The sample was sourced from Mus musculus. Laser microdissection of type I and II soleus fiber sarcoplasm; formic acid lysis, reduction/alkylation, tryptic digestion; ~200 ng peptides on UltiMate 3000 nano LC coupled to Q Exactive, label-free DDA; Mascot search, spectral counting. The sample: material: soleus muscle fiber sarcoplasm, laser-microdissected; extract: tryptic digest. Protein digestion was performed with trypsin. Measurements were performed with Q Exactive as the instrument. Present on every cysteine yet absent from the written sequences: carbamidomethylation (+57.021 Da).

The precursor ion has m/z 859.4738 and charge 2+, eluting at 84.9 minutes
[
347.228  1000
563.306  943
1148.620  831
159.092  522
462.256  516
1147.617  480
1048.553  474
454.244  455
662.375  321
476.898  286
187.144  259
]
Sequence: LAWTVVASEVVTN[Deamidated]SLK [90%]
PTMs: deamidation on N13 | Error: +1.9 ppm | Share of listed intensity explained: 77% | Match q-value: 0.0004 | From protein: Titin (Ttn, A2ASS6) | Residues: 25553-25568 | Protein's organism: Mus musculus | Observed mass: 1716.933 Da | Residues whose order the peaks leave open: L1-V5, A7-V10, S14-K16
Peak identities: y3 = 347.228; y4 = 462.256; y5 = 563.306; y6 = 662.375; y10 = 1048.553; y11 = 1147.617; b4-H2O = 454.244; imm. W = 159.092